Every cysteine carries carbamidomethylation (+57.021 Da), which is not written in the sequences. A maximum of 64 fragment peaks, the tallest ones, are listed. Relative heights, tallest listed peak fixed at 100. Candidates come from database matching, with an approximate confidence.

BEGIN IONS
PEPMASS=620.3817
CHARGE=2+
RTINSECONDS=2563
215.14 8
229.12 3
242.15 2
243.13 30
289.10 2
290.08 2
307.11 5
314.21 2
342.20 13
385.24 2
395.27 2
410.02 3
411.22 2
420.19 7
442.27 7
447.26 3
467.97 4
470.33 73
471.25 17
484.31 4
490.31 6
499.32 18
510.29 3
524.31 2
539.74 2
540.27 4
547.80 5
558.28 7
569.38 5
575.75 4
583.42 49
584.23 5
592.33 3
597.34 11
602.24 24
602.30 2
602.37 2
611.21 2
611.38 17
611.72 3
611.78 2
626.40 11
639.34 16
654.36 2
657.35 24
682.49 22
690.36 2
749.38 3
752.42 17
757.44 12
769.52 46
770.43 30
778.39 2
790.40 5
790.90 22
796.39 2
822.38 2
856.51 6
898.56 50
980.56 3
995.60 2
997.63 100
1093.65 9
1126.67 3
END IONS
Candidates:
  IEVESVIPILK (prob. 0.99)
Calculated monoisotopic mass: 1238.7486 Da; Intensity explained: 75%; Backbone bonds with an ion: 9 of 10; Source protein: ATP-dependent helicase (dnaQ, A0A068DYF6); Organism: Staphylococcus aureus; Measured neutral mass: 1238.749 Da
Assigned peaks:
  215.14 a2
  229.12 int. EV
  243.13 b2
  314.21 a3
  342.20 b3
  470.33 y4
  471.25 b4
  490.31 y9-H2O(2+)
  499.32 y9(2+)
  540.27 b5-H2O
  558.28 b5
  583.42 y5
  611.38 parent-H2O(2+)
  639.34 b6-H2O
  657.35 b6
  682.49 y6
  752.42 b7-H2O
  769.52 y7
  770.43 b7
  898.56 y8
  980.56 b9
  997.63 y9
  1093.65 b10
  1126.67 y10

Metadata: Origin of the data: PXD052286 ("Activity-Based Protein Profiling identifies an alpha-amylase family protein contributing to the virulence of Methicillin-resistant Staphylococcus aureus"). The sample analysed here came from Staphylococcus aureus. Sample details: strain: USA300 JE2; material: cells; medium: tryptic soy agar with 100 mM MgCl2; time: 24 h growth; extract: streptavidin enrichment of probe-labelled proteins. Digestion protease: trypsin. Instrument: LTQ Orbitrap, CID.